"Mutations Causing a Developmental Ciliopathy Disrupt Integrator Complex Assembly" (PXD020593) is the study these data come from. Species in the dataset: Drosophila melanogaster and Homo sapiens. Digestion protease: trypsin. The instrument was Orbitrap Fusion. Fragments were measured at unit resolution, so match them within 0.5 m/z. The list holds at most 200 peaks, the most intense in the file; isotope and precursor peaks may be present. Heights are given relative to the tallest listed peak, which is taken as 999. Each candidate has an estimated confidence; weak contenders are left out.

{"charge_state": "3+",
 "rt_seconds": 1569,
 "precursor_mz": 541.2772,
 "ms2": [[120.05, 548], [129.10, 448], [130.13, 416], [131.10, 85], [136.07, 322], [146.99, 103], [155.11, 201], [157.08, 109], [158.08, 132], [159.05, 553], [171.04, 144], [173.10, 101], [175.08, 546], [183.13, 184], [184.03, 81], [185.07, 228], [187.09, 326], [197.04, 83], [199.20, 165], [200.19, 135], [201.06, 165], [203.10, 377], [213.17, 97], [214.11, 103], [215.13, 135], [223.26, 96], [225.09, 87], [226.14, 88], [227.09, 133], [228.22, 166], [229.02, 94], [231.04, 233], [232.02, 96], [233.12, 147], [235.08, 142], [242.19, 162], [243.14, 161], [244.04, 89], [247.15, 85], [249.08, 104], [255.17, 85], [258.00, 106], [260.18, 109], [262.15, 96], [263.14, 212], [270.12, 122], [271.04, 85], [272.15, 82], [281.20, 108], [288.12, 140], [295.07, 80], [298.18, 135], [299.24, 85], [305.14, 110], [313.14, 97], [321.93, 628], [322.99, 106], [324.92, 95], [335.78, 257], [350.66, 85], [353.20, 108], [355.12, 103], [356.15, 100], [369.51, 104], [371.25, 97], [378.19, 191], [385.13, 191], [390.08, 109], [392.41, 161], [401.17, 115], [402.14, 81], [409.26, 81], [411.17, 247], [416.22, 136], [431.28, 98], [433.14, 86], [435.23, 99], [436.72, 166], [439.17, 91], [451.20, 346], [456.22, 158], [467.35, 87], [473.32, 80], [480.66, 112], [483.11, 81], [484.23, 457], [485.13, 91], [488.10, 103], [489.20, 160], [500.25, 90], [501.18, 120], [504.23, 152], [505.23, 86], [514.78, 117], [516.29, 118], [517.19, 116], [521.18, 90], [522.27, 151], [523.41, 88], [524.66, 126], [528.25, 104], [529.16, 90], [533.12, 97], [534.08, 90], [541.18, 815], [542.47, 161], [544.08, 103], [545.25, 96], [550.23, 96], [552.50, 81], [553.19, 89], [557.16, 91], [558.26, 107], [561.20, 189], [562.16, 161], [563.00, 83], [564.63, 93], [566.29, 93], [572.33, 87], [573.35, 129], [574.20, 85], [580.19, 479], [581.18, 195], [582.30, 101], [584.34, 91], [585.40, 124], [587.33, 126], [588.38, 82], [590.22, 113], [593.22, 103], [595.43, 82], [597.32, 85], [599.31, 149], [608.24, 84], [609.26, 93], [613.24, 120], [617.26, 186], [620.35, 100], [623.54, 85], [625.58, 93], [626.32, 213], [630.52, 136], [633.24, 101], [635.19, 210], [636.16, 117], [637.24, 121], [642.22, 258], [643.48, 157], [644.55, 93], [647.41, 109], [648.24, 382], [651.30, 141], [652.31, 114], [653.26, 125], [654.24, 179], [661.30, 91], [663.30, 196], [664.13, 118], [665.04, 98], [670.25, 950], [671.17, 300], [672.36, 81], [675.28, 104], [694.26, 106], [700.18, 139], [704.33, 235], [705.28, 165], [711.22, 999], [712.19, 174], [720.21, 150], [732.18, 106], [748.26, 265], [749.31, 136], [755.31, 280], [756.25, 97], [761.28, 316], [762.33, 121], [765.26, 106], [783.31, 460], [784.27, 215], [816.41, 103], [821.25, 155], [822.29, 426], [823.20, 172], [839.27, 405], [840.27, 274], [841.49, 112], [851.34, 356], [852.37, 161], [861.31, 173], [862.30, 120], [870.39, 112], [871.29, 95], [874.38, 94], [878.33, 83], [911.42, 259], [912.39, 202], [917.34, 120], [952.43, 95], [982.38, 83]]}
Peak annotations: imm(F) at 120.05, imm(W) at 159.05, y(1)+ at 175.08, b(2)+ at 270.12, b(3)+ at 385.13, y(3)+ at 451.20, b(4)+ at 484.23, b(4)+ M+1 at 485.13, y(4)+ at 580.19, y(4)+ M+1 at 581.18, b(5)+ at 670.25, b(5)+ M+1 at 671.17, y(5)+ at 711.22, y(5)+ M+1 at 712.19, b(6)+ at 783.31, b(6)+ M+1 at 784.27, y(6)+ at 839.27, y(6)+ M+1 at 840.27, b(7)+ at 911.42, y(7)+ at 952.43
Possible peptides:
#1 LRDVWLQMEEFR (prob. 99%)
Elemental formula: C73H112N20O20S
Intensity explained: 23%
Residues the ladder does not order: L1-R2, E10-F11